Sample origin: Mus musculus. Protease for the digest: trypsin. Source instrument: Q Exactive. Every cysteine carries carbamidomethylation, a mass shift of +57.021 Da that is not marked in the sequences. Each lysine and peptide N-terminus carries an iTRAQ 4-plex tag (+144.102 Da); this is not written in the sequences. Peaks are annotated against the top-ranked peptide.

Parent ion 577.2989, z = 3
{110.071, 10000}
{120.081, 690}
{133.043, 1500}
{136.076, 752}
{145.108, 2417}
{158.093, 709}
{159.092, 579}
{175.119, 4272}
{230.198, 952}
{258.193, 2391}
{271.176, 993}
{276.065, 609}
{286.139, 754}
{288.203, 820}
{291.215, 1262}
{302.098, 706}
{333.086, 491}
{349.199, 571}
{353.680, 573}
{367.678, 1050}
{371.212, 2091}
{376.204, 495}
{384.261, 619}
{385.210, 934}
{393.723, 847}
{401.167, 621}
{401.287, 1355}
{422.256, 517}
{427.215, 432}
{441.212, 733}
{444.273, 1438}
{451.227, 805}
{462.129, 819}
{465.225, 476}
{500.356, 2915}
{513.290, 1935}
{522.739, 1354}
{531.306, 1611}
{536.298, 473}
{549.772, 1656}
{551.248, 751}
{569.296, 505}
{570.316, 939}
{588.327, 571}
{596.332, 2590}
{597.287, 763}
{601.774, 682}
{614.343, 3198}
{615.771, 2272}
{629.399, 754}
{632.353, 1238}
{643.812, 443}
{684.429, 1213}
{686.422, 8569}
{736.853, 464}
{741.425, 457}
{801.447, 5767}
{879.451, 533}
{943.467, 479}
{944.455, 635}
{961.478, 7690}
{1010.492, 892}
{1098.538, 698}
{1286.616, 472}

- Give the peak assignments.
  110.071 = immonium H, 133.043 = immonium C(cam), 145.108 = whole tag, 158.093 = y1-NH3+, 159.092 = immonium W, 175.119 = y1+, 230.198 = a1+, 258.193 = b1+, 271.176 = y2-NH3+, 276.065 = internal CD, 286.139 = internal GEV, 288.203 = y2+, 302.098 = internal DGE, 333.086 = internal CDG, 376.204 = b5-H2O++, 384.261 = y3-NH3+, 385.210 = b5++, 401.167 = internal DGEV, 401.287 = y3+, 444.273 = b2+, 462.129 = internal CDGE, 465.225 = b6++, 500.356 = y4+, 513.290 = b3-H2O+, 522.739 = b7++, 531.306 = b3+, 549.772 = y9++, 551.248 = b8++, 614.343 = b4-H2O+, 615.771 = b9++, 629.399 = y5+, 632.353 = b4+, 643.812 = y11++, 686.422 = y6+, 736.853 = y12++, 801.447 = y7+, 943.467 = y8-H2O+, 944.455 = y8-NH3+, 961.478 = y8+, 1098.538 = y9+, 1286.616 = y11+

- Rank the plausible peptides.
  LWSTHCDGEVLLR
Match probability: 0.99